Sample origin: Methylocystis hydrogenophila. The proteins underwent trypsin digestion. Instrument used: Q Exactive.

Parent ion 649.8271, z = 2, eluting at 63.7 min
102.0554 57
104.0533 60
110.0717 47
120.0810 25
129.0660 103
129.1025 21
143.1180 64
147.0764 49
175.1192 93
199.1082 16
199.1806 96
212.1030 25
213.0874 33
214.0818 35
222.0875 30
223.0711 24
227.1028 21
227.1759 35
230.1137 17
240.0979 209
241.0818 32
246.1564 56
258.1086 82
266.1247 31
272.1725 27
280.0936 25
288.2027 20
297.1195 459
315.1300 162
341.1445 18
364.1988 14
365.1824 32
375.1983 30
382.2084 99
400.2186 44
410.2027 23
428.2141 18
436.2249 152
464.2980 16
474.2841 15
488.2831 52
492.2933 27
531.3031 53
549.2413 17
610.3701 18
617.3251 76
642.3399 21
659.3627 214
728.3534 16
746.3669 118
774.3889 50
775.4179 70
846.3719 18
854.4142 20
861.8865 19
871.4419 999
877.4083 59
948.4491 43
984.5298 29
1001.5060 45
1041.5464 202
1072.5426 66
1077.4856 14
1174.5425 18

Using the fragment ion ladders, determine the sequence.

The precursor at m/z 649.8271 with charge 2+ has a neutral mass of 1297.640 Da.

y series (read from the C-terminus; start 19.018, water plus a proton):
y1 175.1192: +156.1014 = R
y2 288.2027: +113.0835 = L/I
y3 474.2841: +186.0814 = W
y4 531.3031: +57.0190 = G
y5 659.3627: +128.0596 = Q
y6 774.3889: +115.0262 = D
y7 871.4419: +97.0530 = P
y8 984.5298: +113.0879 = L/I
y9 1041.5464: +57.0166 = G
Subtract the last y ion from the whole peptide (MH+): 257.10 = perhaps A + W, or C(+57.02) + P, or E + Q (order unknown)

From a start of one proton (1.007), the b ions read from the N-terminal end:
b2 258.1086: +257.1013 = perhaps A + W, or C(+57.02) + P, or E + Q (order unknown)
b3 315.1300: +57.0214 = G
b4 428.2141: +113.0841 = L/I

The steps fix [257.1013 Da]GLPDQGWLR, where a mass stands for residues that they leave open. L = Leu or Ile.

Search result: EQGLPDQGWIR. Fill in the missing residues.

EQ accounts for the 257.1013 gap (calc. 257.101).
Total: 1297.641 Da calculated, 1297.640 Da from the precursor.

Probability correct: 99%
Fragment annotation: 102.0554 (a1), 175.1192 (y1), 213.0874 (internal PD), 230.1137 (a2), 240.0979 (b2-H2O), 241.0818 (b2-NH3), 258.1086 (b2), 288.2027 (y2), 297.1195 (b3-H2O), 315.1300 (b3), 341.1445 (internal PDQ), 400.2186 (a4), 410.2027 (b4-H2O), 428.2141 (b4), 436.2249 (y7++), 474.2841 (y3), 531.3031 (y4), 642.3399 (y5-NH3), 659.3627 (y5), 774.3889 (y6), 854.4142 (y7-NH3), 871.4419 (y7), 984.5298 (y8), 1041.5464 (y9)